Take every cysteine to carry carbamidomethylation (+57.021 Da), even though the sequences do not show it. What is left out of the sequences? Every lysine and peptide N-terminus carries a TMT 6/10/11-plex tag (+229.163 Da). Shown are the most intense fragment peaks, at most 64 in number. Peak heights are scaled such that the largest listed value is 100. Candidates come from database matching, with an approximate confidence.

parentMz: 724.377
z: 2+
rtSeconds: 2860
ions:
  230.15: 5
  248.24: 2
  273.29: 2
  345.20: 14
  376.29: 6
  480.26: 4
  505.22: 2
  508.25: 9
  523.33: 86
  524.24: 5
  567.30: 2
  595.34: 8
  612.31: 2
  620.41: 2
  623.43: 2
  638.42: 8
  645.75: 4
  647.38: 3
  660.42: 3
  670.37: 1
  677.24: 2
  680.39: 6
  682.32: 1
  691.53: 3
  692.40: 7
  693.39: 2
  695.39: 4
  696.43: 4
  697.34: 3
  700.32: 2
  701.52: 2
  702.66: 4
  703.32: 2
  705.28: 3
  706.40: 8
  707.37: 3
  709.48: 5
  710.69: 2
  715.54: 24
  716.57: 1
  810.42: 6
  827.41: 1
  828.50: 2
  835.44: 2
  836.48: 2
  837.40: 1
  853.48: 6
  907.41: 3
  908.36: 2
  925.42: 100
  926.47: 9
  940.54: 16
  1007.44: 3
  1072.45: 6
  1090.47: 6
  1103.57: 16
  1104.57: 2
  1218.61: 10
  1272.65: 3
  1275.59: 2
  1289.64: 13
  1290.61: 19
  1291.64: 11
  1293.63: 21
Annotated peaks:
y1	376.29
y2	523.33
y3	638.42
y5	853.48
y6	940.54
y7	1103.57
b1	345.20
b2	508.25
b3	595.34
b5	810.42
b6	925.42
b7	1072.45
y3-H2O	620.41
y5-H2O	835.44
y5-NH3	836.48
b4-H2O	705.28
b4-NH3	706.40
b6-H2O	907.41
a2	480.26
a3	567.30
a4	695.39
p-H2O(2+)	715.54
y2 13C	524.24
y5-NH3 13C	837.40
b6 13C	926.47
y7 13C	1104.57
Top hit: DYSQSDFK, 99%
Modifications: only the fixed ones
Molecular formula: C59[13C]8H100N12[15N]2O21
Bond coverage: 6 of 7
Taxon: Homo sapiens
Termini: one end was not made by the enzyme
Residues the ladder does not order: Q4-S5

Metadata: Sampled organism(s): Homo sapiens. Sample conditions: fraction: 17. The peptides result from digestion with trypsin. Note that the data were acquired on Orbitrap Fusion Lumos with CID fragmentation. Expect fragment mass errors of up to 0.5 m/z.